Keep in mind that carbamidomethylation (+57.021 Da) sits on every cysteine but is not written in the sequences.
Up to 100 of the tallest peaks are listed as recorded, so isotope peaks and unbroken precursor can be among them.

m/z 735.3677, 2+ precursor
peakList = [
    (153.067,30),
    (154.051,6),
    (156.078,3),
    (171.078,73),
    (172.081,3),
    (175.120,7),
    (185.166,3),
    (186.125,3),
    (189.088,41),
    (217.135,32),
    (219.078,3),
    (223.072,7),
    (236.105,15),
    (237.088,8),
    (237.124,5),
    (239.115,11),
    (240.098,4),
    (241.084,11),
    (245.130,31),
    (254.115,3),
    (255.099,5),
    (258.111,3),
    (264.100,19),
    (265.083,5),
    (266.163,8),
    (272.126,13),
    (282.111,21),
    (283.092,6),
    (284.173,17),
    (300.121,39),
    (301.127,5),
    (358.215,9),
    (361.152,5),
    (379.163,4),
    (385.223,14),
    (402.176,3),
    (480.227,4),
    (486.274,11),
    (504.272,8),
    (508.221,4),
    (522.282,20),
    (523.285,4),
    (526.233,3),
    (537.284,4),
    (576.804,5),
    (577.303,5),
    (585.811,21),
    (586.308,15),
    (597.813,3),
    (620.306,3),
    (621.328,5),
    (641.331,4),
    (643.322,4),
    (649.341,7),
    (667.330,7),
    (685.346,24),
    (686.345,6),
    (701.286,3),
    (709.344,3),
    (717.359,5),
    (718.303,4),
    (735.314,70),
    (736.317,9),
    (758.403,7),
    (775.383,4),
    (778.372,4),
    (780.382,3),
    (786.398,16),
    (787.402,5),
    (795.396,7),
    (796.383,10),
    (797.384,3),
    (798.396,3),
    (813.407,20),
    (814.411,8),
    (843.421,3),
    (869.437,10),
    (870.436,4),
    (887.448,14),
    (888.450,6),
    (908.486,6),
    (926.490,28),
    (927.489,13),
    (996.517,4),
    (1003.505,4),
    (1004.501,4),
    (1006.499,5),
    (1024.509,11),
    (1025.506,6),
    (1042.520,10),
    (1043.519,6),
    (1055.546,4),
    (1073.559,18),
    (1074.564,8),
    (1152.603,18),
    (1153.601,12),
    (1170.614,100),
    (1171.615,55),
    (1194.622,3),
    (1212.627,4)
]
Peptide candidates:
1) (ac)-EQPFLQYHTHK, probability 0.75
2) something unlisted, probability 0.25
Measured neutral mass: 1468.721 Da
Annotation: y2 = 284.173, y3 = 385.223, y4 = 522.282, y5 = 685.346, y6 = 813.407, y7 = 926.490, y8 = 1073.559, y8(2+) = 537.284, y9 = 1170.614, y9(2+) = 585.811, b2 = 300.121, y2-H2O = 266.163, y4-H2O = 504.272, y5-H2O = 667.330, y6-H2O = 795.396, y6-NH3 = 796.383, y7-H2O = 908.486, y8-H2O = 1055.546, y9-H2O = 1152.603, y9-H2O(2+) = 576.804, y10-NH3(2+) = 641.331, b2-H2O = 282.111, b2-NH3 = 283.092, b3-H2O = 379.163, b4-H2O = 526.233, a2 = 272.126, internal PF-CO = 217.135, internal HT = 239.115, internal PF = 245.130, internal PFL = 358.215, internal QPFL = 486.274, internal PFLQY = 649.341, internal PFLQYH = 786.398, b2 isotope = 301.127, y4 isotope = 523.285, y9-H2O(2+) isotope = 577.303, y9(2+) isotope = 586.308, y5 isotope = 686.345, internal PFLQYH isotope = 787.402, y6-NH3 isotope = 797.384, y6 isotope = 814.411, y7 isotope = 927.489, y8 isotope = 1074.564, y9-H2O isotope = 1153.601, y9 isotope = 1171.615

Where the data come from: The sample under study is from Bombyx mori. Recorded for this sample: material: whole animal; time: egg, freshly laid (white); stage: egg. The digestion used trypsin. Precursors were fragmented using HCD; instrument: Orbitrap Exploris 480.